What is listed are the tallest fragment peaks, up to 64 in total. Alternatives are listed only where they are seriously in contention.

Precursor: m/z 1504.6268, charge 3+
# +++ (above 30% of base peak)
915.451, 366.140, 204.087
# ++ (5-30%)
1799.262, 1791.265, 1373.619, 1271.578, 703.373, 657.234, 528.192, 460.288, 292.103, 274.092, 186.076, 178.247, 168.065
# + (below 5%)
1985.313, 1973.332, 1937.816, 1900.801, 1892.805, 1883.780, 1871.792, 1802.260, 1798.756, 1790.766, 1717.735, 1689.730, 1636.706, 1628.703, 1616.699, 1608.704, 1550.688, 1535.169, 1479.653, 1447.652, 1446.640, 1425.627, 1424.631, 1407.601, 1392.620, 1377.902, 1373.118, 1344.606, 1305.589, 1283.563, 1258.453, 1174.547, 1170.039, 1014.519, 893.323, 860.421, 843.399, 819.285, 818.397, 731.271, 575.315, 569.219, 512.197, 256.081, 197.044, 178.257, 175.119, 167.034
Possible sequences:
  GLTFQQNASSMC[Carbamidomethyl]VPDQDTAIR, glycosylated (about 2173 Da of glycan, composition uncertain) (confidence 0.90)
Marked peaks: y1 +R at 175.119; y4 +TAI at 460.288; y5 +D at 575.315; y6 +Q at 703.373; y7 +D at 818.397; y8 +P at 915.451; y9 +V at 1014.519; y10 +C[Carbamidomethyl] at 1174.547; y11 +M at 1305.589; y12 +S at 1392.620; y13 +S at 1479.653; y14 +A at 1550.688; b8 at 860.421; b13 at 1424.631; b15 +PD at 1636.706; b8-NH3 at 843.399; b13-NH3 at 1407.601; a15 at 1608.704; oxonium HexNAc-2H2O at 168.065; oxonium HexNAc-H2O at 186.076; oxonium HexNAc at 204.087; oxonium HexHexNAc at 366.140; oxonium HexHexNAcFuc at 512.197; oxonium Hex2HexNAc at 528.192; Y0²⁺ at 1170.039; Y1²⁺ at 1271.578; Y1+Fuc²⁺ at 1344.606; Y2²⁺ at 1373.118; Y4²⁺ at 1535.169; Y2²⁺+i at 1373.619; b13+i at 1425.627

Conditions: Origin (species): Homo sapiens. Protease: trypsin. Instrument: Orbitrap Fusion Lumos; fragmentation: HCD.